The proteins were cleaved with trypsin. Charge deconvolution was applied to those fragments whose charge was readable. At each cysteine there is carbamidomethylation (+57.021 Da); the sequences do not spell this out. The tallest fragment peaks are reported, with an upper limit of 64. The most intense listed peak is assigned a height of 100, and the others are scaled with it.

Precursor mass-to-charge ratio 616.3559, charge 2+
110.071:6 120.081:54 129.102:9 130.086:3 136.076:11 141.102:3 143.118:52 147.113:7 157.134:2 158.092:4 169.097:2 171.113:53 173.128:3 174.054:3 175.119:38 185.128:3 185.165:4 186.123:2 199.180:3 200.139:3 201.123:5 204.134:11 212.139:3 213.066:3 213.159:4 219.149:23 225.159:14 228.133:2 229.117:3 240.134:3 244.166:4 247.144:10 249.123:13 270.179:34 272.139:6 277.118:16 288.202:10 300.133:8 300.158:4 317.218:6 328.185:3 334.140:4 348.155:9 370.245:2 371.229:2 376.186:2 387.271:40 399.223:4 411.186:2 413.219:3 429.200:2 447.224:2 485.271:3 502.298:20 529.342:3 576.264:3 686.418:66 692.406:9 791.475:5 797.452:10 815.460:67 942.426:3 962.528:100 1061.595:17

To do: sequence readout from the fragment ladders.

For the precursor at m/z 616.3559 in charge state 2+, the neutral mass is 1230.697 Da.

y ladder, starting at 19.018 for water plus a proton, read from the C-terminus:
y1 175.119: +156.101 = R
y2 288.202: +113.083 = L/I
y3 387.271: +99.069 = V
y4 502.298: +115.027 = D
y6 686.418: +184.120 = possibly A + L/I (order not shown)
y7 815.460: +129.042 = E
y8 962.528: +147.068 = F
y9 1061.595: +99.067 = V
Going from the last y ion to the whole peptide (MH+): 170.11 = possibly A + V, or G + L/I (order not shown)

In the b series, reading runs from the N-terminus and begins at a proton (1.007):
b2 171.113: +170.106 = possibly A + V, or G + L/I (order not shown)
b3 270.179: +99.066 = V

So far the sequence reads [170.106]VFE[184.120]DVLR, with masses in place of the unread parts. Any L could be I.

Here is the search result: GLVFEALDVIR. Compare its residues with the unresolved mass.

The gap of 170.106 is GL, calculated 170.106.
The gap of 184.120 is AL, calculated 184.121.
Peptide mass: 1230.697 Da (calculated).

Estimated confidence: high
Peak labels:
120.081 imm F
143.118 a2
157.134 int. AL-28
158.092 y1-17
171.113 b2
175.119 y1
185.128 int. AL
185.165 int. LV-28
201.123 int. LD-28
213.159 int. LV
219.149 int. VF-28
229.117 int. LD
247.144 int. VF
249.123 int. FE-28
270.179 b3
277.118 int. FE
288.202 y2
328.185 int. LDV
348.155 int. FEA
370.245 y3-17
376.186 int. VFE
387.271 y3
399.223 int. ALDV
429.200 int. EALD
447.224 int. VFEA
485.271 y4-17
502.298 y4
686.418 y6
797.452 y7-18
815.460 y7
962.528 y8
1061.595 y9